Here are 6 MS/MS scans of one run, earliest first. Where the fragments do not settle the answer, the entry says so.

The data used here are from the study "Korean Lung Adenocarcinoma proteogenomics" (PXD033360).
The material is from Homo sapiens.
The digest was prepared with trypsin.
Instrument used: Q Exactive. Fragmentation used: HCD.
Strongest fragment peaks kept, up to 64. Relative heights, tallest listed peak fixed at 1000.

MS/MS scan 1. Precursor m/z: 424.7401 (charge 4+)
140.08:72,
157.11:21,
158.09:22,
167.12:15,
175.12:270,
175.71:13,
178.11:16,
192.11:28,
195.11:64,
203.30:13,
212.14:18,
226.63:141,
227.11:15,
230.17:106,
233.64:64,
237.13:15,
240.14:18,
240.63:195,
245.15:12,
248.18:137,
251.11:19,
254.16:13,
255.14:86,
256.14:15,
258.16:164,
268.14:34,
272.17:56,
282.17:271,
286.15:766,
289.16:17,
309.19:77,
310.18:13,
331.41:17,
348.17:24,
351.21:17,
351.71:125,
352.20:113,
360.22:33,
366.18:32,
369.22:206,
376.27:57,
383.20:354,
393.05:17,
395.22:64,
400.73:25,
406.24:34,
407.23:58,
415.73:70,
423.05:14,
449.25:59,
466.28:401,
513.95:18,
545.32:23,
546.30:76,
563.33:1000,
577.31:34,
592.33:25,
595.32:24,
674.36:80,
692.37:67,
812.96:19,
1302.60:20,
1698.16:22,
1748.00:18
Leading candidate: (+229.16)-RM(+15.99)SEGRGLPPPPR via the M+1 peak (highly likely, 90%)
Modified residues: a TMT 6/10/11-plex tag on the N-terminus and oxidation on M2
Cleavages seen: 5 of 12
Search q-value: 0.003
Protein's organism: Homo sapiens
Labelled peaks:
140.08:72 <?>,
157.11:21 <y1-H2O>,
158.09:22 <y1-NH3>,
167.12:15 <int. PP-CO>,
175.12:270 <y1>,
175.71:13 <?>,
178.11:16 <?>,
192.11:28 <?>,
195.11:64 <int. PP>,
203.30:13 <?>,
212.14:18 <?>,
226.63:141 <?>,
227.11:15 <?>,
230.17:106 <intact tag>,
233.64:64 <y4++>,
237.13:15 <?>,
240.14:18 <?>,
240.63:195 <?>,
245.15:12 <?>,
248.18:137 <?>,
251.11:19 <?>,
254.16:13 <y2-H2O>,
255.14:86 <y2-NH3>,
256.14:15 <?>,
258.16:164 <?>,
268.14:34 <?>,
272.17:56 <y2>,
282.17:271 <y5++>,
286.15:766 <?>,
289.16:17 <?>,
309.19:77 <?>,
310.18:13 <?>,
331.41:17 <?>,
348.17:24 <?>,
351.21:17 <y3-H2O>,
351.71:125 <?>,
352.20:113 <y3-NH3>,
360.22:33 <?>,
366.18:32 <?>,
369.22:206 <y3>,
376.27:57 <?>,
383.20:354 <?>,
393.05:17 <?>,
395.22:64 <?>,
400.73:25 <?>,
406.24:34 <?>,
407.23:58 <?>,
415.73:70 <?>,
423.05:14 <?>,
449.25:59 <y4-NH3>,
466.28:401 <y4>,
513.95:18 <?>,
545.32:23 <?>,
546.30:76 <y5-NH3>,
563.33:1000 <y5>,
577.31:34 <?>,
592.33:25 <?>,
595.32:24 <?>,
674.36:80 <?>,
692.37:67 <?>,
812.96:19 <?>,
1302.60:20 <?>,
1698.16:22 <?>,
1748.00:18 <?>

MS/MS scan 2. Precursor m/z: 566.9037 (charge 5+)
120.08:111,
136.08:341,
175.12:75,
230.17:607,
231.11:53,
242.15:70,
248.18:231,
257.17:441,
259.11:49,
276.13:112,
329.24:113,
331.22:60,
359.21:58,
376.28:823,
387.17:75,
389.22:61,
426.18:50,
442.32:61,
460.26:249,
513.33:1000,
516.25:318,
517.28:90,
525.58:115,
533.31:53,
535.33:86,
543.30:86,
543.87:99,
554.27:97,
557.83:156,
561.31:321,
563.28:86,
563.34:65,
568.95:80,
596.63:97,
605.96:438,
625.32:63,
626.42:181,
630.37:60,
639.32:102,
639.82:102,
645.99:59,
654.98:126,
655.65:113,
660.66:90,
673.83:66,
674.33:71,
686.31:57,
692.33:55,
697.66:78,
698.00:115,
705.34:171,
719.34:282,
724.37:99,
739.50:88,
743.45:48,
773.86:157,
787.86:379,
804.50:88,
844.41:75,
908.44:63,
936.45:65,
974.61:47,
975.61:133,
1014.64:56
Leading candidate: (+229.16)-TETYPDRGQC(+57.02)HLQFQLIHK(+229.16) via the M+1 peak (almost certain, 99%)
Modified residues: a TMT 6/10/11-plex tag on the N-terminus, carbamidomethylation on C10 and a TMT 6/10/11-plex tag on K19
Cleavages seen: 15 of 18
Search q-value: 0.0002
Protein's organism: Homo sapiens
Labelled peaks:
120.08:111 <F immonium>,
136.08:341 <Y immonium>,
175.12:75 <?>,
230.17:607 <intact tag>,
231.11:53 <?>,
242.15:70 <int. LQ>,
248.18:231 <?>,
257.17:441 <y2++>,
259.11:49 <?>,
276.13:112 <int. QF>,
329.24:113 <?>,
331.22:60 <b1>,
359.21:58 <?>,
376.28:823 <y1>,
387.17:75 <?>,
389.22:61 <int. LQF>,
426.18:50 <?>,
442.32:61 <?>,
460.26:249 <b2>,
513.33:1000 <y2>,
516.25:318 <?>,
517.28:90 <?>,
525.58:115 <b11+++>,
533.31:53 <a3>,
535.33:86 <?>,
543.30:86 <b3-H2O>,
543.87:99 <?>,
554.27:97 <?>,
557.83:156 <?>,
561.31:321 <b3>,
563.28:86 <b12+++>,
563.34:65 <y7-NH3++>,
568.95:80 <?>,
596.63:97 <?>,
605.96:438 <b13+++>,
625.32:63 <?>,
626.42:181 <y3>,
630.37:60 <?>,
639.32:102 <b9++>,
639.82:102 <b9++ isotope>,
645.99:59 <?>,
654.98:126 <b14+++>,
655.65:113 <?>,
660.66:90 <?>,
673.83:66 <?>,
674.33:71 <?>,
686.31:57 <?>,
692.33:55 <?>,
697.66:78 <b15+++>,
698.00:115 <b15+++ isotope>,
705.34:171 <?>,
719.34:282 <b10++>,
724.37:99 <b4>,
739.50:88 <y4>,
743.45:48 <?>,
773.86:157 <?>,
787.86:379 <b11++>,
804.50:88 <?>,
844.41:75 <b12++>,
908.44:63 <b13++>,
936.45:65 <b6>,
974.61:47 <?>,
975.61:133 <?>,
1014.64:56 <y6>

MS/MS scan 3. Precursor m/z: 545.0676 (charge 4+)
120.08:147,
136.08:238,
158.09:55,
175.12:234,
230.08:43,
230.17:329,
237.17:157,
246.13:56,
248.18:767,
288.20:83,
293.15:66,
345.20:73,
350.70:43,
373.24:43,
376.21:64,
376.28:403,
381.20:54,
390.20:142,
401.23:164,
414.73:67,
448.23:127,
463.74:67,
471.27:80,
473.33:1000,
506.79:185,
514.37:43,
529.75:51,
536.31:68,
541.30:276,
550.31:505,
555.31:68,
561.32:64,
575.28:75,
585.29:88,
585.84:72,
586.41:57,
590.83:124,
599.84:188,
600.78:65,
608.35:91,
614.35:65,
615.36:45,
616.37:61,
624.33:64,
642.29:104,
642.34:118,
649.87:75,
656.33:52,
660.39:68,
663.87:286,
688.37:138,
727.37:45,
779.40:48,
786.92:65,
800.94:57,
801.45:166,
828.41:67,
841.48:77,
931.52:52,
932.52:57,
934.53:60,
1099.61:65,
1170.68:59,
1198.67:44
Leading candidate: (+229.16)-NRAEQLASVQYTLPK(+229.16) via the M+1 peak (almost certain, 99%)
Modified residues: a TMT 6/10/11-plex tag on the N-terminus and a TMT 6/10/11-plex tag on K15
Cleavages seen: 10 of 14
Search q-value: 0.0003
Protein's organism: Homo sapiens
Labelled peaks:
120.08:147 <?>,
136.08:238 <Y immonium>,
158.09:55 <?>,
175.12:234 <?>,
230.08:43 <?>,
230.17:329 <intact tag>,
237.17:157 <y2++>,
246.13:56 <?>,
248.18:767 <?>,
288.20:83 <?>,
293.15:66 <?>,
345.20:73 <?>,
350.70:43 <b4++>,
373.24:43 <?>,
376.21:64 <?>,
376.28:403 <y1>,
381.20:54 <?>,
390.20:142 <?>,
401.23:164 <?>,
414.73:67 <b5++>,
448.23:127 <?>,
463.74:67 <?>,
471.27:80 <b6++>,
473.33:1000 <y2>,
506.79:185 <b7++>,
514.37:43 <?>,
529.75:51 <?>,
536.31:68 <?>,
541.30:276 <b8-H2O++>,
550.31:505 <b8++>,
555.31:68 <?>,
561.32:64 <?>,
575.28:75 <?>,
585.29:88 <?>,
585.84:72 <?>,
586.41:57 <y3>,
590.83:124 <b9-H2O++>,
599.84:188 <b9++>,
600.78:65 <?>,
608.35:91 <?>,
614.35:65 <?>,
615.36:45 <?>,
616.37:61 <?>,
624.33:64 <?>,
642.29:104 <?>,
642.34:118 <?>,
649.87:75 <?>,
656.33:52 <?>,
660.39:68 <?>,
663.87:286 <b10++>,
688.37:138 <?>,
727.37:45 <?>,
779.40:48 <?>,
786.92:65 <b12-H2O++>,
800.94:57 <?>,
801.45:166 <?>,
828.41:67 <?>,
841.48:77 <?>,
931.52:52 <?>,
932.52:57 <?>,
934.53:60 <?>,
1099.61:65 <b8>,
1170.68:59 <a9>,
1198.67:44 <b9>

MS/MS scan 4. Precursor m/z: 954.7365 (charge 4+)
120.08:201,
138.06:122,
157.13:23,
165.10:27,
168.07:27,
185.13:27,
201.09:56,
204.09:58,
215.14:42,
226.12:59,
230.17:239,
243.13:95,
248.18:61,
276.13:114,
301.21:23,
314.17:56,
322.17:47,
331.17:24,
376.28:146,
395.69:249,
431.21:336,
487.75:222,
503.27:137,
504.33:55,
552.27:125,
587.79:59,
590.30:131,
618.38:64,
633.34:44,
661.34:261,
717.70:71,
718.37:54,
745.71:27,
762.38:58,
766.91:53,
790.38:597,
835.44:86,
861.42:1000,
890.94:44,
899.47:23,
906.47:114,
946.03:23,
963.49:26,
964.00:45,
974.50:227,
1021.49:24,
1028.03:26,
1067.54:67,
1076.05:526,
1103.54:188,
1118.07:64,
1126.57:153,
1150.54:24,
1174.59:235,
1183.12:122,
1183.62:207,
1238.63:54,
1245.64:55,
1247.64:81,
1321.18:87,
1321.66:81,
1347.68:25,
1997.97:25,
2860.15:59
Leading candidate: (+229.16)-ASDSAEAIEAFQLTPQQQHLIREDC(+57.02)QNQK(+229.16) via the M+2 peak (more likely than not, 75%); else (+229.16)-ASDSAEAIEAFQ(+0.98)LTPQQQHLIREDC(+57.02)QNQK(+229.16) via the M+1 peak (less likely, 25%)
Protein's organism: Homo sapiens
Labelled peaks (top candidate):
120.08:201 <F immonium>,
138.06:122 <?>,
157.13:23 <int. AI-CO>,
165.10:27 <?>,
168.07:27 <?>,
185.13:27 <int. AI>,
201.09:56 <int. AE>,
204.09:58 <?>,
215.14:42 <int. LT>,
226.12:59 <int. PQ>,
230.17:239 <intact tag>,
243.13:95 <int. IE>,
248.18:61 <?>,
276.13:114 <int. FQ>,
301.21:23 <b1>,
314.17:56 <int. EAI>,
322.17:47 <?>,
331.17:24 <?>,
376.28:146 <y1>,
395.69:249 <?>,
431.21:336 <?>,
487.75:222 <?>,
503.27:137 <b3>,
504.33:55 <y2>,
552.27:125 <?>,
587.79:59 <?>,
590.30:131 <b4>,
618.38:64 <y3>,
633.34:44 <a5>,
661.34:261 <b5>,
717.70:71 <y15+++>,
718.37:54 <?>,
745.71:27 <?>,
762.38:58 <a6>,
766.91:53 <y10++>,
790.38:597 <b6>,
835.44:86 <y11++>,
861.42:1000 <b7>,
890.94:44 <?>,
899.47:23 <y12++>,
906.47:114 <y5>,
946.03:23 <?>,
963.49:26 <y13++>,
964.00:45 <y13++ isotope>,
974.50:227 <b8>,
1021.49:24 <y6>,
1028.03:26 <?>,
1067.54:67 <y15-NH3++>,
1076.05:526 <y15++>,
1103.54:188 <b9>,
1118.07:64 <y16-NH3++>,
1126.57:153 <y16++>,
1150.54:24 <y7>,
1174.59:235 <b10>,
1183.12:122 <y17++>,
1183.62:207 <y17++ isotope>,
1238.63:54 <y18-NH3++>,
1245.64:55 <b21-H2O++>,
1247.64:81 <?>,
1321.18:87 <?>,
1321.66:81 <b11>,
1347.68:25 <y20-NH3++>,
1997.97:25 <?>,
2860.15:59 <?>

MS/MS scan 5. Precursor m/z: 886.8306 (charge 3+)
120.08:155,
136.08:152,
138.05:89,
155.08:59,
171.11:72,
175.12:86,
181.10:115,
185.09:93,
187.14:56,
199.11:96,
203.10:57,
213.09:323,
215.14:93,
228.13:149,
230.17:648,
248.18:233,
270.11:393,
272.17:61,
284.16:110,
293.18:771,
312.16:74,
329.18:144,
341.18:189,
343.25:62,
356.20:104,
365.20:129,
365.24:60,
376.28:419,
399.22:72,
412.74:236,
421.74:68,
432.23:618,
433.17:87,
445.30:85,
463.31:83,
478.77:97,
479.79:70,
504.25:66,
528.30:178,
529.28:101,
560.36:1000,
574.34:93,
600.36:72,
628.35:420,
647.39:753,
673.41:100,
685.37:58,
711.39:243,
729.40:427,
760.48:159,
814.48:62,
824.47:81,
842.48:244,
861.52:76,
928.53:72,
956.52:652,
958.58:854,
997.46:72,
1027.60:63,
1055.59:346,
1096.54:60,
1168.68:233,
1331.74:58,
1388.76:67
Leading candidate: (+229.16)-SDPVTLNVLYGPDVPTISPSK(+229.16) via the M+1 peak (almost certain, 99%)
Modified residues: a TMT 6/10/11-plex tag on the N-terminus and a TMT 6/10/11-plex tag on K21
Cleavages seen: 17 of 20
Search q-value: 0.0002
Protein's organism: Homo sapiens
Labelled peaks:
120.08:155 <?>,
136.08:152 <Y immonium>,
138.05:89 <?>,
155.08:59 <int. GP>,
171.11:72 <int. PT-CO>,
175.12:86 <?>,
181.10:115 <int. PT-H2O>,
185.09:93 <int. SP>,
187.14:56 <int. TL-CO>,
199.11:96 <int. PT>,
203.10:57 <?>,
213.09:323 <int. DP>,
215.14:93 <int. TL>,
228.13:149 <int. LN>,
230.17:648 <intact tag>,
248.18:233 <?>,
270.11:393 <int. GPD>,
272.17:61 <y3-NH3++>,
284.16:110 <?>,
293.18:771 <?>,
312.16:74 <int. DPV>,
329.18:144 <int. TLN>,
341.18:189 <?>,
343.25:62 <?>,
356.20:104 <?>,
365.20:129 <?>,
365.24:60 <?>,
376.28:419 <y1>,
399.22:72 <int. PTIS>,
412.74:236 <?>,
421.74:68 <?>,
432.23:618 <b2>,
433.17:87 <int. YGPD>,
445.30:85 <y2-H2O>,
463.31:83 <y2>,
478.77:97 <?>,
479.79:70 <y7++>,
504.25:66 <?>,
528.30:178 <?>,
529.28:101 <b3>,
560.36:1000 <y3>,
574.34:93 <?>,
600.36:72 <a4>,
628.35:420 <b4>,
647.39:753 <y4>,
673.41:100 <?>,
685.37:58 <?>,
711.39:243 <b5-H2O>,
729.40:427 <b5>,
760.48:159 <y5>,
814.48:62 <a6>,
824.47:81 <b6-H2O>,
842.48:244 <b6>,
861.52:76 <y6>,
928.53:72 <a7>,
956.52:652 <b7>,
958.58:854 <y7>,
997.46:72 <?>,
1027.60:63 <a8>,
1055.59:346 <b8>,
1096.54:60 <?>,
1168.68:233 <b9>,
1331.74:58 <b10>,
1388.76:67 <b11>

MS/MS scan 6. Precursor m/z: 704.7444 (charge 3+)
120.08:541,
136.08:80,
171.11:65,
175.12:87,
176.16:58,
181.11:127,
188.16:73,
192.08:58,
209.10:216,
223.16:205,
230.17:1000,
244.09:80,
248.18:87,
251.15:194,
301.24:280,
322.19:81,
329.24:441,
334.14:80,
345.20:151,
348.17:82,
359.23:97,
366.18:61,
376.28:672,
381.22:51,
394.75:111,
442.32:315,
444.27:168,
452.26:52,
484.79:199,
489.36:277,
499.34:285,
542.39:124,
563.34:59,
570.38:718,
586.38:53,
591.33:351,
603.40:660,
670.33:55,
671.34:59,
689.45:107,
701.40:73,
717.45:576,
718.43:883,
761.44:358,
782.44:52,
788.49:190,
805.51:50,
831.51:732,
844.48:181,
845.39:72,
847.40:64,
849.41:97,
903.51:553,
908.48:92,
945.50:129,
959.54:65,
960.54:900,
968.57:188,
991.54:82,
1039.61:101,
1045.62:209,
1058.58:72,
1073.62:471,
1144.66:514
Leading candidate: (+229.16)-K(+229.16)AM(+31.99)FANQLDARK(+229.16) (highly likely, 85%); else other (less likely, 15%)
Modified residues: a TMT 6/10/11-plex tag on the N-terminus, a TMT 6/10/11-plex tag on K1, dioxidation on M3 and a TMT 6/10/11-plex tag on K12
Error: -0.8 ppm
Cleavages seen: 6 of 11
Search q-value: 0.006
Protein's organism: Homo sapiens
Labelled peaks:
120.08:541 <F immonium>,
136.08:80 <?>,
171.11:65 <?>,
175.12:87 <?>,
176.16:58 <?>,
181.11:127 <?>,
188.16:73 <?>,
192.08:58 <?>,
209.10:216 <?>,
223.16:205 <?>,
230.17:1000 <intact tag>,
244.09:80 <?>,
248.18:87 <?>,
251.15:194 <?>,
301.24:280 <?>,
322.19:81 <?>,
329.24:441 <?>,
334.14:80 <?>,
345.20:151 <?>,
348.17:82 <?>,
359.23:97 <?>,
366.18:61 <?>,
376.28:672 <y1>,
381.22:51 <?>,
394.75:111 <?>,
442.32:315 <?>,
444.27:168 <?>,
452.26:52 <?>,
484.79:199 <b4++>,
489.36:277 <?>,
499.34:285 <?>,
542.39:124 <?>,
563.34:59 <?>,
570.38:718 <?>,
586.38:53 <y3-NH3>,
591.33:351 <?>,
603.40:660 <y3>,
670.33:55 <?>,
671.34:59 <?>,
689.45:107 <?>,
701.40:73 <y4-NH3>,
717.45:576 <?>,
718.43:883 <y4>,
761.44:358 <?>,
782.44:52 <?>,
788.49:190 <?>,
805.51:50 <?>,
831.51:732 <y5>,
844.48:181 <?>,
845.39:72 <?>,
847.40:64 <?>,
849.41:97 <?>,
903.51:553 <?>,
908.48:92 <?>,
945.50:129 <?>,
959.54:65 <?>,
960.54:900 <?>,
968.57:188 <b4>,
991.54:82 <?>,
1039.61:101 <b5>,
1045.62:209 <?>,
1058.58:72 <?>,
1073.62:471 <y7>,
1144.66:514 <y8>